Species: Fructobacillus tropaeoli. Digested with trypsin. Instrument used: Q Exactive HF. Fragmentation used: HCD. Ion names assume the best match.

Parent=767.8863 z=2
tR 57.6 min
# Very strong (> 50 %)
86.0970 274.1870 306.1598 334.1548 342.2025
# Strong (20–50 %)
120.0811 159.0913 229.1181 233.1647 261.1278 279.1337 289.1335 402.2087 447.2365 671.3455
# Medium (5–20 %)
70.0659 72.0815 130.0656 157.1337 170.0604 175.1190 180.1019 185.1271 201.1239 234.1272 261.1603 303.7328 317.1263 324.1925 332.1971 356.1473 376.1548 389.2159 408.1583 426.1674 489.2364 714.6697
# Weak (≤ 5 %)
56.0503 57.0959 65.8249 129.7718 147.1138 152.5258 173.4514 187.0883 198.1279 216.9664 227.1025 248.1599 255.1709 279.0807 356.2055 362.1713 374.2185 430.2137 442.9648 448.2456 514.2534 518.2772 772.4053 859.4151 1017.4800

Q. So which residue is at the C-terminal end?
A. Arginine, i.e. R.

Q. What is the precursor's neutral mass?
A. Applying (m/z − 1.00728) × 2 yields 1533.758 Da.

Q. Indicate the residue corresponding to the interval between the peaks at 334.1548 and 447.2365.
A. They sit 113.0817 apart, and that matches leucine or isoleucine (L/I) (residue mass 113.0841).

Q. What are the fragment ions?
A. 175.1190: y(1) +R; 274.1870: y(2) +V; 389.2159: y(3) +D; 671.3455: y(6) +PGQ; 772.4053: y(7) +T; 859.4151: y(8) +S; 430.2137: y(8) 2+; 1017.4800: y(10) +TG; 334.1548: b(2) +WF; 447.2365: b(3) +L; 518.2772: b(4) +A; 306.1598: a(2); 157.1337: int. LA-CO; 185.1271: int. LA; 233.1647: int. FL-CO; 261.1603: int. FL; 332.1971: int. FLA; 70.0659: immonium P; 72.0815: immonium V; 86.0970: immonium L/I; 120.0811: immonium F; 159.0913: immonium W

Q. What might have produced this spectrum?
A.
  WFLATGSTPGQDVR (0.99)

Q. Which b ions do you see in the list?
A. b2, b3 and b4.

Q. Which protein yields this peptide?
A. Valine--tRNA ligase (valS, A0A3F3GZL7), residues 560 to 573.

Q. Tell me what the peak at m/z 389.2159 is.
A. The ion observed at m/z 389.2159 is y(3). It represents the last 3 residues (DVR), charge 1+.

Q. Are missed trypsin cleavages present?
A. No, none.